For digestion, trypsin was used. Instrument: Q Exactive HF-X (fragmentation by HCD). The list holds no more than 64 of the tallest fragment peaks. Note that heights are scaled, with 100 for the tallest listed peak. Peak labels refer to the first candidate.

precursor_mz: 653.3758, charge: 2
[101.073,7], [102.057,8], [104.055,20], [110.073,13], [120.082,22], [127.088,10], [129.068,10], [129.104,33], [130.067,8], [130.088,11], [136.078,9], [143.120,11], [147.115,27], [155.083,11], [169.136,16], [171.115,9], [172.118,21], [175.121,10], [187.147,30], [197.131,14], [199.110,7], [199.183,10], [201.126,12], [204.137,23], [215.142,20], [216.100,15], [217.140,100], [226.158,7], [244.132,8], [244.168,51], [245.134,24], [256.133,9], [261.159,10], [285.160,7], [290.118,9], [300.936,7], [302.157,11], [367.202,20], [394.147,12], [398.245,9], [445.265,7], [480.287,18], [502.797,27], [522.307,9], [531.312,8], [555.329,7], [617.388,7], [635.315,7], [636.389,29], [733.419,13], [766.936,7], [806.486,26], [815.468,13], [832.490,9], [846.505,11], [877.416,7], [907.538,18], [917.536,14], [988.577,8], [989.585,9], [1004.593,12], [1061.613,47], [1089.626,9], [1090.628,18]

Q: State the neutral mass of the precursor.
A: First m/z − 1.00728, then × 2: 1304.737 Da.

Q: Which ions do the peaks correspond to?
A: imm M at 104.055, int(GP-28) at 127.088, y1-18 at 129.104, y1-17 at 130.088, imm Y at 136.078, int(LG-28) at 143.120, y1 at 147.115, int(GP) at 155.083, int(LG) at 171.115, int(PT) at 199.110, y2 at 204.137, a2 at 217.140, b2 at 245.134, int(GPT) at 256.133, b3 at 302.157, y3 at 367.202, y9-18^2+ at 445.265, y4 at 480.287, y10^2+ at 502.797, y11-18^2+ at 522.307, y11^2+ at 531.312, y8 at 806.486, y9 at 907.538, y10 at 1004.593, y11 at 1061.613

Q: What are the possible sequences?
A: MLGPTGIGVLYGK
Match probability: 99%

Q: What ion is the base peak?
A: You are looking at a2 at m/z 217.140, which corresponds to the first 2 residues (ML), charge 1+, minus CO.

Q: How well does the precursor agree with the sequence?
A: Taking 653.3654 as the calculated m/z, the error equals +15.9 ppm.